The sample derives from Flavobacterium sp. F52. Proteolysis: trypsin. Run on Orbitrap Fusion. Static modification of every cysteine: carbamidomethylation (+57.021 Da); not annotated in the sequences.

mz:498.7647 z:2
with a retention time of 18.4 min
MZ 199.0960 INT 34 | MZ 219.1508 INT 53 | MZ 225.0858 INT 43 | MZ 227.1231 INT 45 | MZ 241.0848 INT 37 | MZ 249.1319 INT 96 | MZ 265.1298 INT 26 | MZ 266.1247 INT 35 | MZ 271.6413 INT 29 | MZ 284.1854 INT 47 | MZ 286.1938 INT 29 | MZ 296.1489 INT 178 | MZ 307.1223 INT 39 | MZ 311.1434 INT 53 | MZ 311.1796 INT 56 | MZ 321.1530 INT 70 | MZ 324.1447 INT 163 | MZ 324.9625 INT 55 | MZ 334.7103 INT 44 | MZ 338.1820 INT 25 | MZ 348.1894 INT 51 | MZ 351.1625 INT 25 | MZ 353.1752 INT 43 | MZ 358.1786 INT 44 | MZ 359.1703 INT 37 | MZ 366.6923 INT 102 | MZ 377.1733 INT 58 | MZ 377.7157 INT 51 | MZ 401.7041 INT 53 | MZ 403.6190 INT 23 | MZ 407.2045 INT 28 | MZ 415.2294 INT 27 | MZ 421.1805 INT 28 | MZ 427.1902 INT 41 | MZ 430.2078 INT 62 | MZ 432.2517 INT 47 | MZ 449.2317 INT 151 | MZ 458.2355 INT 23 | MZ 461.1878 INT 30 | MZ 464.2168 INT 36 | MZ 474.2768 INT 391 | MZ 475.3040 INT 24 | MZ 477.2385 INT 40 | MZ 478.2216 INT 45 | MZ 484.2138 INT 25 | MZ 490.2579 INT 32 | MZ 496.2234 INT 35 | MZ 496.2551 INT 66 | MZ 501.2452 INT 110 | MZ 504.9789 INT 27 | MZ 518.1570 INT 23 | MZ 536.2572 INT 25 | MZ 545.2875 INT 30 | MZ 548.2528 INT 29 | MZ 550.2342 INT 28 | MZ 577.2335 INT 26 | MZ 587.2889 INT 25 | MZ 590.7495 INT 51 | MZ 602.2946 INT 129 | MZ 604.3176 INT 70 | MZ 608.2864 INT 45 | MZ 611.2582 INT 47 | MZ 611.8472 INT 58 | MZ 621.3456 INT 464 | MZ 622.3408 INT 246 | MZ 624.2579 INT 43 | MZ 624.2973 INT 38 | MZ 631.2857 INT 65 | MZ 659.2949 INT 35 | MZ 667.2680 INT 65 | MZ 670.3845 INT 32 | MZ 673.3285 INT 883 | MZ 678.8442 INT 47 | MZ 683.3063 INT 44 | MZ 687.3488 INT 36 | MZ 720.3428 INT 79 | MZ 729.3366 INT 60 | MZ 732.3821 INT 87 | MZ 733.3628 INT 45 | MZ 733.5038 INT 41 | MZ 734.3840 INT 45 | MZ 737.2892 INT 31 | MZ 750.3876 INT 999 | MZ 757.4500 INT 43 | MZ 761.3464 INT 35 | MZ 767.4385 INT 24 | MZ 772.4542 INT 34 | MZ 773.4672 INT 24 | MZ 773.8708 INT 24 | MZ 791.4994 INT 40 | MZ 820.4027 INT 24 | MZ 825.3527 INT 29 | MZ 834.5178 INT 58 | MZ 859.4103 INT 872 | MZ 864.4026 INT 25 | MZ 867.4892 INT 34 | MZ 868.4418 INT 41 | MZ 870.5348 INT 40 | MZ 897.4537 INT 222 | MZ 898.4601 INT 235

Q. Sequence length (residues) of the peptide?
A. The peptide is 8 residues long.

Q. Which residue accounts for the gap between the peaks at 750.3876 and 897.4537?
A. With a residue mass of 147.0684, phenylalanine (F) matches the gap of 147.0661.

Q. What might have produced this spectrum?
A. VFEFGNKR - 95%

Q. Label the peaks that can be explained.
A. 750.39 y(6), 621.35 y(5), 474.28 y(4), 898.46 y(7)+i, 897.45 y(7), 449.23 y(7)^2, 366.69 y(6)-18^2, 732.38 y(6)-18, 604.32 y(5)-17, 311.18 y(5)^2, 219.15 a(2), 348.19 a(3), 733.36 y(6)-17, 358.18 b(3)-18
Probable second peptide in the scan: HWATYYR [z=2] - 324.14 b(2), 338.18 y(2), 501.25 y(3), 602.29 y(4), 659.29 b(5), 673.33 y(5), 859.41 y(6)